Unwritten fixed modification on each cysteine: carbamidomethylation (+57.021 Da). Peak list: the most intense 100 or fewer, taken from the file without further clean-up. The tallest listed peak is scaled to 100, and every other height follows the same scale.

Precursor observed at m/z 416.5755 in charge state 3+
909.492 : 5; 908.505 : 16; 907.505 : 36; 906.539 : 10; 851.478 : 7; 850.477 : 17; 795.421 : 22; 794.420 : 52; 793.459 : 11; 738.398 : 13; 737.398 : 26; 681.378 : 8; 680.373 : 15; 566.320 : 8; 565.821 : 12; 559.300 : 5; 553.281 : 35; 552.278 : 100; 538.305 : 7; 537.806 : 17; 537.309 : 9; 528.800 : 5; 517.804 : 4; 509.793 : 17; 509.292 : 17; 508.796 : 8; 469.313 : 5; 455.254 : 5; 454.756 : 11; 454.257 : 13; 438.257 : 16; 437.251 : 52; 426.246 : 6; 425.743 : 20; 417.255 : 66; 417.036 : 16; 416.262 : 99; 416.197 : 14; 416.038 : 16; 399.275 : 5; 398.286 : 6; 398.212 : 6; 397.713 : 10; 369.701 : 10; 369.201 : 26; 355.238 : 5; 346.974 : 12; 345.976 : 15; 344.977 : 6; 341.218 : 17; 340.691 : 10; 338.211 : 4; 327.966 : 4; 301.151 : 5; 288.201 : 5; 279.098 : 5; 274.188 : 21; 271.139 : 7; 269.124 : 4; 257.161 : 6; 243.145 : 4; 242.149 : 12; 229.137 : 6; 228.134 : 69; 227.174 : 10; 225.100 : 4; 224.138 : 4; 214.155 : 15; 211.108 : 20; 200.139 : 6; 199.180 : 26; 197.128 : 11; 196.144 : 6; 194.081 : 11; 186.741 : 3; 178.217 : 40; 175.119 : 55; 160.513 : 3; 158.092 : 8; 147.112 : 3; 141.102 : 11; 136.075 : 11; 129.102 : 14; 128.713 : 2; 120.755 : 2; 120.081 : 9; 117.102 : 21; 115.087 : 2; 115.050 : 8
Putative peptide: VQILK(gg)DYVR
Conf.: 0.99
Molecular formula: C56H94N16O16
Monoisotopic mass: 1246.7034 Da
Precursor error: +1.0 ppm
Intensity explained: 50%
Cleavages seen: 7 of 8
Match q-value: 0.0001
Protein match: ATP-citrate synthase (ACLY, P53396)
Position in protein: 987-995
Organism: Homo sapiens
Neutral mass: 1246.705 Da
Residues whose order the peaks leave open: V1-Q2
Assigned peaks: 175.119 is y1, 274.188 is y2, 437.251 is y3, 552.278 is y4, 794.420 is y5, 397.713 is y5++, 907.505 is y6, 454.257 is y6++, 228.134 is b2, 341.218 is b3, 537.309 is b8++, 158.092 is y1-NH3, 257.161 is y2-NH3, 565.821 is y8-H2O++, 211.108 is b2-NH3, 793.459 is b6-H2O, 528.800 is b8-NH3++, 200.139 is a2, 199.180 is internal IL-CO, 214.155 is internal QI-CO, 227.174 is internal IL, 242.149 is internal QI, 279.098 is internal DY, 469.313 is internal ILK(gg), 136.075 is immonium Y, 229.137 is b2 isotope, 398.212 is y5++ isotope, 438.257 is y3 isotope, 454.756 is y6++ isotope, 455.254 is y6++ 2nd isotope, 553.281 is y4 isotope, 566.320 is y8-H2O++ isotope, 795.421 is y5 isotope, 908.505 is y6 isotope

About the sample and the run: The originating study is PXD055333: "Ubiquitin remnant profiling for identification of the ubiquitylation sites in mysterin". The sample is from Homo sapiens. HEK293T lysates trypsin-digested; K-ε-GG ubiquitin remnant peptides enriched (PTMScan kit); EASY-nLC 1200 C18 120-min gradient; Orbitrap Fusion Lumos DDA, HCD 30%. Recorded for this sample: strain: HEK293T; material: cells; genotype: mysterin RING finger mutant (H4014N) overexpression; extract: K-ε-GG ubiquitin remnant peptide enrichment. Enzyme used for proteolysis: trypsin. Measured on Orbitrap Fusion Lumos (HCD).